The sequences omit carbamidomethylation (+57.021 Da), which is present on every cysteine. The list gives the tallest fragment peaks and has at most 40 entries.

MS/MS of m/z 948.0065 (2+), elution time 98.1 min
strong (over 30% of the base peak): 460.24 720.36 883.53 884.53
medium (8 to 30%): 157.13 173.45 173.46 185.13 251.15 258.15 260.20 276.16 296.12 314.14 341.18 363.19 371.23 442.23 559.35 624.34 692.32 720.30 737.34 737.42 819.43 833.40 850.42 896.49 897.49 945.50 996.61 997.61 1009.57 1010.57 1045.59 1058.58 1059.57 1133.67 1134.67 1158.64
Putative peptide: QWGVEHILIVPYPSEK - 90%
Mods: none; Chemical formula: C90H135N21O24; Error: -0.2 ppm; Intensity explained: 45%; Backbone bonds with an ion: 7 of 15; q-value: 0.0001; Species: Fusobacterium nucleatum; Stretches of unproven order: Q1-H6, P11-Y12, E15-K16
Peaks accounted for: y4+ 460.24, y6+ 720.36, b7-NH3+ 833.40, y4-H2O+ 442.23, b9-NH3+ 1059.57, b10-NH3+ 1158.64, y3+ 363.19, PSE internal 314.14, y7+ 819.43, b8-H2O+ 945.50, PSE-H2O internal 296.12, b7+ 850.42, HI internal 251.15, y2+ 276.16, b6+ 737.34, y9+ 1045.59, y2-H2O+ 258.15, b9-H2O+ 1058.58
Looks chimeric with: AISSLTSVHLPAGVGIEIK/2 at m/z 946.55, with b2+ 185.13, y2+ 260.20, y5+ 559.35, y9+ 883.53, b9+ 896.49, y10+ 996.61, b10+ 1009.57, y11+ 1133.67

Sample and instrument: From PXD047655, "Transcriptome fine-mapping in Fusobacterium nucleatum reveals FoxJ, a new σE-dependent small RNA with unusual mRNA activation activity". The sample analysed here came from Fusobacterium nucleatum subsp. nucleatum ATCC 23726. The sample: strain: ATCC 23726; material: cells; genome: NZ_CP028109.1. The peptides result from digestion with trypsin. Recorded with HCD fragmentation (instrument: Orbitrap Fusion).